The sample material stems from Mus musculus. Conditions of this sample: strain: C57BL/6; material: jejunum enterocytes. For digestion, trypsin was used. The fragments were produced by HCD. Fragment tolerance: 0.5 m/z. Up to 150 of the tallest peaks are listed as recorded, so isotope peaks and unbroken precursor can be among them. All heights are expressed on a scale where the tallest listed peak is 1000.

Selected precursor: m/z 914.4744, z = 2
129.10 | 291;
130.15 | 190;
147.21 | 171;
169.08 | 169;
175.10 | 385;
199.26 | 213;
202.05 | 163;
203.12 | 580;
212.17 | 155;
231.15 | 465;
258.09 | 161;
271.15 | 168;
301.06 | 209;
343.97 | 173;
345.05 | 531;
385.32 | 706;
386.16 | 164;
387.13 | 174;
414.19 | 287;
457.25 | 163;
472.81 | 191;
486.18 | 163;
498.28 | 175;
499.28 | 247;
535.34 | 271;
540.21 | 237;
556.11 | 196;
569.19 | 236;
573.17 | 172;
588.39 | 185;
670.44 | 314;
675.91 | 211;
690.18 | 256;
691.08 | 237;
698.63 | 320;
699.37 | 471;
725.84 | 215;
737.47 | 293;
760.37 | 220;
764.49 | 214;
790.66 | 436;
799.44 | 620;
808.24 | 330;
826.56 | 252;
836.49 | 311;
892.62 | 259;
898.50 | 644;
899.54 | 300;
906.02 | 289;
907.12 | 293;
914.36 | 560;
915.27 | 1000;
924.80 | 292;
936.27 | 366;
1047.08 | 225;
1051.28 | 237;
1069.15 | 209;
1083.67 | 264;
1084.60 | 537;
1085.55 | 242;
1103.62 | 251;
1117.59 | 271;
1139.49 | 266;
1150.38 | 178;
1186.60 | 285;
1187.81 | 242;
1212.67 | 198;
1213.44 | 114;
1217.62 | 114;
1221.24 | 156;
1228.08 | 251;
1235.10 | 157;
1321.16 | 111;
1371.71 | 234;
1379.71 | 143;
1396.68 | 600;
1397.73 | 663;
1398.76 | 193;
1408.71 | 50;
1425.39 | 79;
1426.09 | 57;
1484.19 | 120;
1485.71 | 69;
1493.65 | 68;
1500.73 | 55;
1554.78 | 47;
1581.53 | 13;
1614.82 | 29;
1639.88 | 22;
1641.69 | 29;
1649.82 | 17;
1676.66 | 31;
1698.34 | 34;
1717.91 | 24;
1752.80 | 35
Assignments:
175.10,y1 +R
385.32,y3 +PL
498.28,y4 +L
670.44,y6 +AT
799.44,y7 +E
898.50,y8 +V
1084.60,y9 +W
1396.68,y12 +PNT
699.37,y12++
231.15,b2 +MV
345.05,b3 +N
271.15,y2-NH3
1379.71,y12-NH3
414.19,b4-H2O
203.12,a2
386.16,y3 M+1
899.54,y8 M+1
1085.55,y9 M+1
Candidate peptides:
* MVNSPNTWVEATLPLR (confidence 99%)
Modifications: none
Chemical formula: C81H130N22O24S
Monoisotopic mass: 1826.9349 Da
Precursor mass error: -0.4 ppm
Matched intensity: 32%
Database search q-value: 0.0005
Precursor neutral mass: 1826.934 Da
Residues the ladder does not order: M1-V2, P5-T7, A11-T12, P14-L15